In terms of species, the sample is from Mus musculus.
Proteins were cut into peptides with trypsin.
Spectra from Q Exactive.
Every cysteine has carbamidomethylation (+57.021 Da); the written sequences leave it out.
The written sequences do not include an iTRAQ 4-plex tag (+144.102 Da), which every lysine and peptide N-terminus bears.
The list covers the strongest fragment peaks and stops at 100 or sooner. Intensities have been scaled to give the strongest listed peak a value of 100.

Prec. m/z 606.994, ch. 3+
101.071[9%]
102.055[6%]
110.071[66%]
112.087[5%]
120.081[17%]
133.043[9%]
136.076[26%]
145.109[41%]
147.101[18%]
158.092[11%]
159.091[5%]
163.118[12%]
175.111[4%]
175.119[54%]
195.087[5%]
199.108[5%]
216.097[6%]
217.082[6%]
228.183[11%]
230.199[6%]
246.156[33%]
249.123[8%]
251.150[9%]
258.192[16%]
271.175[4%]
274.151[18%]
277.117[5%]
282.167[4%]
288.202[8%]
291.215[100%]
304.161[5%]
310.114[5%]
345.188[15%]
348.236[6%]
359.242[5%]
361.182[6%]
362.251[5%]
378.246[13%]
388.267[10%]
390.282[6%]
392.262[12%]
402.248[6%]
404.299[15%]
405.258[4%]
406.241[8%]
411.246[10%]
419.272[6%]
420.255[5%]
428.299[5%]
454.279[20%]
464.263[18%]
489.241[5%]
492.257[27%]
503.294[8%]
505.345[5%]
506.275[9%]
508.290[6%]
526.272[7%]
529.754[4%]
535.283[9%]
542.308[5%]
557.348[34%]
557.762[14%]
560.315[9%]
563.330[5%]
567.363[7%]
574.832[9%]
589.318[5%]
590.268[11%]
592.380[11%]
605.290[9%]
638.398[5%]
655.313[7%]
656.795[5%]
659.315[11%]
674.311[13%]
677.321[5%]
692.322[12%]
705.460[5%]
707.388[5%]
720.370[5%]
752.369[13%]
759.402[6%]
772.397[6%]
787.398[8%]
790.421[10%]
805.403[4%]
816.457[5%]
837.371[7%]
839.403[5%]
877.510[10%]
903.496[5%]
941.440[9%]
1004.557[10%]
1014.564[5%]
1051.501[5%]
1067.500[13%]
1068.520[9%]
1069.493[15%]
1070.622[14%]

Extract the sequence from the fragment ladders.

Precursor neutral mass is 1817.960 Da (m/z 606.994, charge state 3+).

The y series goes from the C-terminus, and its starting value is water plus a proton (19.018):
y1 291.215: +272.197 = K(+144.10)
y2 404.299: +113.084 = L/I
y3 505.345: +101.046 = T
y4 592.380: +87.035 = S
y5 705.460: +113.080 = L/I
y7 877.510: +172.050 = a mass that would fit D + G
y8 1014.564: +137.054 = H
Delta (MH+ - last y): 804.40 = an unread stretch

b-ion ladder, read starting at the N-terminus, from a single proton (1.007):
b1 274.151: +273.144 = E with the terminal +144.10
b? 605.290: +331.139 = an unread stretch
b? 692.322: +87.032 = S
b? 805.403: +113.081 = L/I

These singly charged ions give only part of the sequence: E[331.139]SLH[172.050]LSTLK. Each L may be isoleucine.

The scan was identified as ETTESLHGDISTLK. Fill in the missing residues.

The gap of 331.139 is TTE, calculated 331.138.
The gap of 172.050 is GD, calculated 172.048.
The peptide's calculated mass is 1817.961 Da.

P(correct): 0.99
Identified fragments: 291.215 = y1 | 110.071 = immonium H | 145.109 = whole tag | 246.156 = a1 | 274.151 = b1 | 404.299 = y2 | 557.762 = b9^2+ | 674.311 = b5-H2O | 692.322 = b5 | 592.380 = y4 | 877.510 = y7 | 605.290 = b4 | 787.398 = b6-H2O | 102.055 = immonium E | 310.114 = int. HGD | 705.460 = y5 | 505.345 = y3 | 1014.564 = y8 | 805.403 = b6